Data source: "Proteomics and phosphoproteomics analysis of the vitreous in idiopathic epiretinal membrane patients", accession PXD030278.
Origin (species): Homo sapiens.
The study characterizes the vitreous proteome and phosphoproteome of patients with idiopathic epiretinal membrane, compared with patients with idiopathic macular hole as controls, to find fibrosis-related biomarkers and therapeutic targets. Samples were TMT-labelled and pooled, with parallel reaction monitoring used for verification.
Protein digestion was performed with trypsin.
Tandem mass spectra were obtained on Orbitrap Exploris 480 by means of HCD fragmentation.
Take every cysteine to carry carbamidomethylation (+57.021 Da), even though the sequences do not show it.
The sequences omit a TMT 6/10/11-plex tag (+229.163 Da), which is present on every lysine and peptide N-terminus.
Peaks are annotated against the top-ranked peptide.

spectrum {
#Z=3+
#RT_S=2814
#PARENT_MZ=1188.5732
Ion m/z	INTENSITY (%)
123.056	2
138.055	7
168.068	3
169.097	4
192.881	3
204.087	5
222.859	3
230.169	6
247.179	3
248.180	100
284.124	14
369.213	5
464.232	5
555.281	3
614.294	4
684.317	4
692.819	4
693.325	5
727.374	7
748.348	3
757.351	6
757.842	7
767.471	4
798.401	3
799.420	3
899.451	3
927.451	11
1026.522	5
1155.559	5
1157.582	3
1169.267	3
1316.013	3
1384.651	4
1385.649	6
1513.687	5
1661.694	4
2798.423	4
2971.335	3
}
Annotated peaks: 614.29 b3, 727.37 b4, 798.40 b5, 927.45 b6, 464.23 b6²⁺, 1026.52 b7, 1155.56 b8, 1384.65 b10, 692.82 b10²⁺, 1513.69 b11, 757.35 b11²⁺, 684.32 b10-NH3²⁺, 748.35 b11-H2O²⁺, 284.12 internal-PAD, 369.21 internal-PSLA, 230.17 cleaved tag, 693.33 b10²⁺ M+1, 1385.65 b10 M+1
Hits: {"SHCIAEVENDEM(+15.99)PADLPSLAADFVESKD": 0.50, "SHCIAEVENDEMPADLP(+15.99)SLAADFVESKD": 0.20, "SHCIAEVENDEMP(+15.99)ADLPSLAADFVESKD": 0.20}
Source protein: Albumin (ALB, P02768) | Neutral mass: 3562.698 Da